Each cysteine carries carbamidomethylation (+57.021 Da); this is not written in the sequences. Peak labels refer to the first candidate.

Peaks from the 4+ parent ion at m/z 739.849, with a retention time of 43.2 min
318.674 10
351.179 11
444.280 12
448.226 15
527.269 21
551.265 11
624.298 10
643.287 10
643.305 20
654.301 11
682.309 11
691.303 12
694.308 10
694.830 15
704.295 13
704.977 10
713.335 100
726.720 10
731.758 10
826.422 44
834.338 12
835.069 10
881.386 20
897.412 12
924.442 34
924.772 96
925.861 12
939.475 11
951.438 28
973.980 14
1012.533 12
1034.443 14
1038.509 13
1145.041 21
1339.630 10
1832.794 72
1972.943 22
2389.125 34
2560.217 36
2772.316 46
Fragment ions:
* 527.269 = y4
* 713.335 = y6
* 826.422 = y7
* 1972.943 = y17
* 2389.125 = y21
* 924.442 = y25^3
* 624.298 = y5-H2O
* 924.772 = y25^3 13C
Candidates, best first:
1. NAPDGLTDTVESSREDMQALIADWHGK, probability 60%

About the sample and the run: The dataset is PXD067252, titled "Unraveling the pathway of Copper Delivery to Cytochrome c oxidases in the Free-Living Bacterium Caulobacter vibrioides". In terms of species, the sample is from Caulobacter vibrioides NA1000. The study examines how Caulobacter vibrioides delivers copper to its aa3-type and cbb3-type cytochrome c oxidases, including the roles of the FixI ATPase, the PccA chaperone, CtaG and the outer membrane receptor TccA. Label-free proteomics compared whole-cell proteomes of wild type and Cu-trafficking or oxidase mutants, and of cells grown aerobically or microaerobically in PYE medium. Sample conditions: strain: NA1000; material: whole cells. The enzyme used for digestion was trypsin. Tandem mass spectra were obtained on timsTOF Pro.